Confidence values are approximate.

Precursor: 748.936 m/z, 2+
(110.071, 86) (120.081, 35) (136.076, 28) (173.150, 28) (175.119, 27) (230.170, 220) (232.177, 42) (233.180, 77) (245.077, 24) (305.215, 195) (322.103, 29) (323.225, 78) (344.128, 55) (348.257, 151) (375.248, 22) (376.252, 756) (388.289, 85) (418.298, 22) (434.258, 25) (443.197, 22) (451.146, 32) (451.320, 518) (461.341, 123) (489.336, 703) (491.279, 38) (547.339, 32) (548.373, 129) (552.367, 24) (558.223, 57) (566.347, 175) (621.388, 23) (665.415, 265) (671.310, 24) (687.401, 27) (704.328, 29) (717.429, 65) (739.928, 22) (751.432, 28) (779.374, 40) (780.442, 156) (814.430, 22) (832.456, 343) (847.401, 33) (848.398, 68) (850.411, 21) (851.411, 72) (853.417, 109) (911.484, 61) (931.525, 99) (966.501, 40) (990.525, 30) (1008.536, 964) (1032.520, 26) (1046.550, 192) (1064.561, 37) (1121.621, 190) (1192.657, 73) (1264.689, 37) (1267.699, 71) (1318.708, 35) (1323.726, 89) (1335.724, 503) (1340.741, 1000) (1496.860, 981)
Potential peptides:
1. [TMTpro]-ALPMDVDK[TMTpro] (prob. 0.99)
Modifications: a TMTpro tag on the N-terminus and a TMTpro tag on K8
Formula: C54[13C]14H115N11[15N]4O19S
Theoretical neutral mass: 1495.8565 Da
Share of listed intensity explained: 64%
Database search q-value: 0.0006
Organism: Rattus norvegicus
Termini: one end was not made by the enzyme
Residues the ladder does not order: none
Fragment assignments: {"tag ion": 305.215, "PMD internal": 344.128, "a1": 348.257, "b1": 376.252, "PMDV internal": 443.197, "y1": 451.320, "a2": 461.341, "b2": 489.336, "PMDVD internal": 558.223, "y2": 566.347, "y3": 665.415, "b4": 717.429, "parent-H2O++": 739.928, "y4": 780.442, "b5": 832.456, "y5": 911.484, "b6": 931.525, "y6-H2O": 990.525, "y6": 1008.536, "b7": 1046.550, "y7": 1121.621, "parent": 1496.860}

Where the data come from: organism=Rattus norvegicus. Proteins were subjected to digestion with trypsin. The spectra were recorded on Q Exactive HF.